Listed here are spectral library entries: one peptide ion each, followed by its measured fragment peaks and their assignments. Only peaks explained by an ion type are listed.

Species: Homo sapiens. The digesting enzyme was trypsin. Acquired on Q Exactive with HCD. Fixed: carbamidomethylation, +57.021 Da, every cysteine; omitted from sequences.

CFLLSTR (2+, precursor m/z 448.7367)
120.0810 51 immonium F
133.0432 29 a_1
158.0923 10 y_1-NH3
161.0918 11 internal-ST-CO
173.1284 12 internal-LS-CO
175.1189 43 y_1
189.0863 9 internal-ST
201.1232 8 internal-LS
259.1402 8 y_2-NH3
280.1113 100 a_2
308.1065 25 b_2
346.1717 8 y_3-NH3
363.1986 27 y_3
421.1902 11 b_3
476.2820 50 y_4
589.3665 72 y_5
736.4340 15 y_6
Reliability: near certain